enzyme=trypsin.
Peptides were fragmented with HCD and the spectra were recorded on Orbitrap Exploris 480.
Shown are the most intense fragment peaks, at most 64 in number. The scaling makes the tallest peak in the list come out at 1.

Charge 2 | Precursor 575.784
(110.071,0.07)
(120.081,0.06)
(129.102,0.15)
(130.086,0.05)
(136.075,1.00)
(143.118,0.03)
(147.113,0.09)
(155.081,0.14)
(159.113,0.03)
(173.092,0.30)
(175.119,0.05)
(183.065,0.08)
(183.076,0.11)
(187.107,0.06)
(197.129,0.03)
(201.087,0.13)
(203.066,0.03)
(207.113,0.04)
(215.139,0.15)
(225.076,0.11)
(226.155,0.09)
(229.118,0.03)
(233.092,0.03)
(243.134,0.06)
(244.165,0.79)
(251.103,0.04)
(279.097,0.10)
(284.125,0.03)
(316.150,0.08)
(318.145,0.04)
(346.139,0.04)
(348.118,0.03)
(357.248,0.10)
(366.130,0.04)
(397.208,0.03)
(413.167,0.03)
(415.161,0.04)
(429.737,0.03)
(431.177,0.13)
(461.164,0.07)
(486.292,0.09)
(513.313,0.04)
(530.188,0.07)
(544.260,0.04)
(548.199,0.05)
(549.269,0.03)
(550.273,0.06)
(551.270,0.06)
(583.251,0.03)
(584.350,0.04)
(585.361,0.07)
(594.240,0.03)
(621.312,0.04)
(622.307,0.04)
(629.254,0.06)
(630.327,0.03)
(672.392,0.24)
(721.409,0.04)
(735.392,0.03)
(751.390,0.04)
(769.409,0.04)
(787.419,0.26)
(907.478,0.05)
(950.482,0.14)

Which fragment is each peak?
129.102: y1-H2O, 130.086: y1-NH3, 136.075: immonium Y, 147.113: y1, 159.113: int SV-CO, 173.092: a2, 183.076: b2-H2O, 187.107: int SV, 201.087: b2, 203.066: int DS, 215.139: int EI-CO, 226.155: y2-H2O, 229.118: int VE, 243.134: int EI, 244.165: y2, 251.103: int YD-CO, 279.097: int YD, 316.150: int SVE, 346.139: b3-H2O, 348.118: int YDS-H2O, 357.248: y3, 366.130: int YDS, 431.177: int DSVE, 461.164: b4-H2O, 486.292: y4, 548.199: b5-H2O, 585.361: y5, 672.392: y6, 769.409: y7-H2O, 787.419: y7, 950.482: y8

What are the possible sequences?
EAYDSVEIPK
How sure: 99%
Not ruled out: none

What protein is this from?
(rape) hypothetical protein (DARMORV10_C07P46910.1, A0A816MWG1, Brassica napus), residues 94 to 103 (shared; other genes: 3).

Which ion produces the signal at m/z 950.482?
Peak m/z 950.482 -> y8: the last 8 residues (YDSVEIPK), charge 1+.

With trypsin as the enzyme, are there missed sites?
No missed cleavages.

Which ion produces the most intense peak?
That peak, m/z 136.075, is immonium Y: the immonium ion of tyrosine.